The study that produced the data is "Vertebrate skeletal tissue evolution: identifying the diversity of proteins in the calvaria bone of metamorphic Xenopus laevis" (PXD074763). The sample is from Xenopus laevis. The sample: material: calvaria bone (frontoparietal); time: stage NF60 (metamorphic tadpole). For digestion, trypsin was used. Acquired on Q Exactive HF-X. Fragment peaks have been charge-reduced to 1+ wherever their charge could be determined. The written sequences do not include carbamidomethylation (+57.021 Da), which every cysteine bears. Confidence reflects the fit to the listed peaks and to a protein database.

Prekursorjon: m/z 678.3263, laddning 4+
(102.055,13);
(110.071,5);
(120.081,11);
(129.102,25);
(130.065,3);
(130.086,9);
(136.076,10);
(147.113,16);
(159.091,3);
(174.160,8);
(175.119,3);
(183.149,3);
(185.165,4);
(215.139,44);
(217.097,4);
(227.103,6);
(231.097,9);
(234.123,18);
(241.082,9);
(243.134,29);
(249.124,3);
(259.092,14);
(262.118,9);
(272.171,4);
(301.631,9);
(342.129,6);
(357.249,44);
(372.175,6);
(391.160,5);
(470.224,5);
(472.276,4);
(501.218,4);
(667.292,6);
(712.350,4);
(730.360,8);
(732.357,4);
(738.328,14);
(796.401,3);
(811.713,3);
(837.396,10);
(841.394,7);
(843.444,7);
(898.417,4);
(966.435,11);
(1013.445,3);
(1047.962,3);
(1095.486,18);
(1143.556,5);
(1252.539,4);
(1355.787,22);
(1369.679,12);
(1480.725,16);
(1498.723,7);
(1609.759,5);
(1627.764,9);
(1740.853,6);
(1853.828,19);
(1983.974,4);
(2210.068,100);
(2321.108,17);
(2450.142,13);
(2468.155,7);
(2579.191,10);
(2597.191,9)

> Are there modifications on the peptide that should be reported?
None.

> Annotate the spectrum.
immonium E = 102.055 | y1-H2O = 129.102 | y1-NH3 = 130.086 | y1 = 147.113 | a2 = 215.139 | internal-EP = 227.103 | internal-EE-CO = 231.097 | internal-EE-H2O = 241.082 | b2 = 243.134 | internal-EE = 259.092 | internal-PED = 342.129 | y3 = 357.249 | b3 = 372.175 | internal-PEDK = 470.224 | y4 = 472.276 | b4 = 501.218 | y6-H2O = 712.350 | y6 = 730.360 | y7 = 843.444 | y12 = 1369.679 | y13-H2O = 1480.725 | y13 = 1498.723 | y14-H2O = 1609.759 | y14 = 1627.764 | y15 = 1740.853 | y17 = 1983.974 | y19 = 2210.068 | y20-H2O = 2321.108 | y21-H2O = 2450.142 | y21 = 2468.155 | y22-H2O = 2579.191 | y22 = 2597.191

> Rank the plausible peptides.
LEEEPEDKLEEGPEDKLEEDPLK
How sure: very strong, 99%
Other candidates: none in contention

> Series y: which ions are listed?
y1, y3, y4, y6, y7, y12, y13, y14, y15, y17, y19, y21 and y22.

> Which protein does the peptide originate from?
Alpha-2-antiplasmin isoform X1 (serpinf2.L, A0A1L8HD88), residues 145 to 167.

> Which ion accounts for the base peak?
The peak at m/z 2210.068 comes from y19, that is, the last 19 residues (PEDKLEEGPEDKLEEDPLK), charge 1+.